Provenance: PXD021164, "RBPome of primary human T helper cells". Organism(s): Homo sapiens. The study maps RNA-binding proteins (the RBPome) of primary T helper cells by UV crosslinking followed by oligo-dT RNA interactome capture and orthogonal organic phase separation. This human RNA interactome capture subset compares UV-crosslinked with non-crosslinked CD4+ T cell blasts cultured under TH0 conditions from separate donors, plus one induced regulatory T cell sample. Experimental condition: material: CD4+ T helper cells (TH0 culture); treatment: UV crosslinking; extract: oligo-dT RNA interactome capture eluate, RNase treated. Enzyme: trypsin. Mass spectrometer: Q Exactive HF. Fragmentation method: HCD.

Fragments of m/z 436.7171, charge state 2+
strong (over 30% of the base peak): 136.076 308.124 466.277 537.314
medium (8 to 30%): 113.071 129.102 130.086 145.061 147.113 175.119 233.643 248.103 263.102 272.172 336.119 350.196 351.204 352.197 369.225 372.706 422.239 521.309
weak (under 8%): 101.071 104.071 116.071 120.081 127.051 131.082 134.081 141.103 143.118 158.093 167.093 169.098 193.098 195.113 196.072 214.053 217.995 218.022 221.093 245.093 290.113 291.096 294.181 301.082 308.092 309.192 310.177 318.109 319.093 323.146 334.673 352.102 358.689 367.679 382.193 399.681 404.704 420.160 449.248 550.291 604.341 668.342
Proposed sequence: D(cam)YAPPPR
Conf.: 0.35
Other candidates: (cam)-DYAPPPR, probability 0.30
Peak identities for the leading candidate:
mz,ion
175.119,y1 +R
272.172,y2 +P
369.225,y3 +P
466.277,y4 +P
233.643,y4++
537.314,y5 +A
336.119,b2 +D(cam)Y
158.093,y1-NH3
352.197,y3-NH3
449.248,y4-NH3
318.109,b2-H2O
145.061,a1
308.124,a2
141.103,internal-AP-CO
169.098,internal-AP
195.113,internal-PP
136.076,Y immonium